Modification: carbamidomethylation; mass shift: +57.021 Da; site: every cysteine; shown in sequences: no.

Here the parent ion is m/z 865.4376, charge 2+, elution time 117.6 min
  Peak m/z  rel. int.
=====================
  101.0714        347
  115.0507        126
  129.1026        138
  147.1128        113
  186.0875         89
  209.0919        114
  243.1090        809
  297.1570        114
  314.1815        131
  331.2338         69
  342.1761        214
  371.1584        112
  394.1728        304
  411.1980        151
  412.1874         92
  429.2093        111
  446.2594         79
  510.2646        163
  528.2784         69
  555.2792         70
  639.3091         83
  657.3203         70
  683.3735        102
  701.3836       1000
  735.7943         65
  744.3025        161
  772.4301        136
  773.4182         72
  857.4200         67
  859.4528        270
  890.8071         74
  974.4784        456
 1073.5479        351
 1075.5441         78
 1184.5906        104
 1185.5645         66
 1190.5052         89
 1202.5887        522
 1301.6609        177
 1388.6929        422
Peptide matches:
#1 GGQVSVEVDSAPGTDLAK [almost certain, 99%]
Formula: C72H120N20O29; Mass error: +4.4 ppm; Explained intensity: 84%; Bonds covered: 12 of 17
Ion assignments:
m/z 101.0714: immonium Q
m/z 115.0507: b2
m/z 129.1026: y1-H2O
m/z 147.1128: y1
m/z 186.0875: int. GQ
m/z 243.1090: b3
m/z 314.1815: a4
m/z 331.2338: y3
m/z 342.1761: b4
m/z 371.1584: int. DSAP
m/z 411.1980: b5-H2O
m/z 412.1874: b5-NH3
m/z 429.2093: b5
m/z 446.2594: y4
m/z 510.2646: b6-H2O
m/z 528.2784: b6
m/z 555.2792: int. PGTDLA
m/z 639.3091: b7-H2O
m/z 657.3203: b7
m/z 683.3735: y7-H2O
m/z 701.3836: y7
m/z 859.4528: y9
m/z 974.4784: y10
m/z 1073.5479: y11
m/z 1184.5906: y12-H2O
m/z 1185.5645: y12-NH3
m/z 1202.5887: y12
m/z 1301.6609: y13
m/z 1388.6929: y14

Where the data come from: Taxonomy: Homo sapiens. Experimental condition: material: cell line; strain: SKOV3IP1. Fragmentation method: HCD.